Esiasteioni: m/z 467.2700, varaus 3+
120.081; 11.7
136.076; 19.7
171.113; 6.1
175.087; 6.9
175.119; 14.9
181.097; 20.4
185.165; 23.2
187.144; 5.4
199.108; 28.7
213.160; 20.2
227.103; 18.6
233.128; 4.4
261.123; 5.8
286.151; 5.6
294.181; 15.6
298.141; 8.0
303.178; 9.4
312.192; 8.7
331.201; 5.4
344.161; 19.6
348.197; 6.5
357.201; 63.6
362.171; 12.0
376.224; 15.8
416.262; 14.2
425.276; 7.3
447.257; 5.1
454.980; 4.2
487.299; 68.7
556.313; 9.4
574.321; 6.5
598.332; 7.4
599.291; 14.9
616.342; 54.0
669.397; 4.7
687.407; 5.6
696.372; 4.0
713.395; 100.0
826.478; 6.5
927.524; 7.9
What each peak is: 136.076: Y immonium | 171.113: int. PT-CO | 175.119: y1 | 181.097: int. PT-H2O | 185.165: a2 | 199.108: int. PT | 213.160: b2 | 227.103: int. PE | 233.128: int. YP-CO | 261.123: int. YP | 286.151: y2-NH3 | 294.181: int. PTL-H2O | 298.141: int. PEA | 303.178: y2 | 312.192: int. PTL | 344.161: int. YPT-H2O | 348.197: y6-H2O++ | 357.201: y6++ | 362.171: int. YPT | 376.224: b3 | 416.262: y3 | 487.299: y4 | 556.313: b5-H2O | 574.321: b5 | 598.332: y5-H2O | 616.342: y5 | 669.397: b6-H2O | 687.407: b6 | 696.372: y6-NH3 | 713.395: y6 | 826.478: y7 | 927.524: y8
Sequence: LVYPTLPEALQR (confident, 99%)
PTMs: none; Monoisotopic mass: 1398.7871 Da; Share of listed intensity explained: 91%; From protein: N-acetylglucosamine-1-phosphotransferase subunit gamma (GNPTG, Q9UJJ9); Location: 175-186; Species: Homo sapiens; Measured neutral mass: 1398.788 Da; Stretches of unproven order: L1-V2

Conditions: The sample analysed here came from Homo sapiens. The fragments were produced by HCD.